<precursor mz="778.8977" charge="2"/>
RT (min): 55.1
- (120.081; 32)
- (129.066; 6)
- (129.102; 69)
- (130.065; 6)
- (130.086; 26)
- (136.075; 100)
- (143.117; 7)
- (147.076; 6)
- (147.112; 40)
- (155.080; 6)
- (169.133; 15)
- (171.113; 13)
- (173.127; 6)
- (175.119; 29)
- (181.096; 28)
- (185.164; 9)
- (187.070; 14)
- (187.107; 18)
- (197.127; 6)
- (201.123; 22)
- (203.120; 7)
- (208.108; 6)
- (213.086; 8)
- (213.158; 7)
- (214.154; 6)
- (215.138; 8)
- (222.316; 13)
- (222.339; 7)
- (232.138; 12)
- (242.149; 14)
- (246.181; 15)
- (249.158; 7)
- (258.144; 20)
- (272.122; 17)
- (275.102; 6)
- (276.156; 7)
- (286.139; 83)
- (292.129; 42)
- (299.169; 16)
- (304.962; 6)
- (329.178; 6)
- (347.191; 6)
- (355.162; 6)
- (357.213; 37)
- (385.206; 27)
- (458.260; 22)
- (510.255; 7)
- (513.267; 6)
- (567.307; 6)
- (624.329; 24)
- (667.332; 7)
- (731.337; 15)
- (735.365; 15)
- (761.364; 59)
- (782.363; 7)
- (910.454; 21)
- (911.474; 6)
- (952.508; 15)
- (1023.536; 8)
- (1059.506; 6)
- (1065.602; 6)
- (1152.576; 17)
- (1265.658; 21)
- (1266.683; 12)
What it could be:
1) YQLELKDDYITR - very high, 99%
Explained intensity: 28%
Protein: Centriole and centriolar satellite protein OFD1 (Ofd1, Q80Z25)
Position in protein: 353-364
Protein's organism: Mus musculus
Observed mass: 1555.781 Da
Residues the ladder does not order: Y1-Q2, D8-T11
Labelled peaks: {"immonium Y": 136.075, "y1": 175.119, "b2-NH3": 275.102, "b2": 292.129, "internal LKD": 357.213, "y10-H2O 2+": 624.329, "y5": 667.332, "y6": 782.363, "y7": 910.454, "y8": 1023.536, "y9": 1152.576, "y10": 1265.658}

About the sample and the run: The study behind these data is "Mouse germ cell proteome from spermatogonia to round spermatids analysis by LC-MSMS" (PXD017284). organism=Mus musculus. Sample details: material: male germ cells; fraction: fraction 2. The proteins had been digested by trypsin. Spectra from Q Exactive HF, fragmentation method HCD.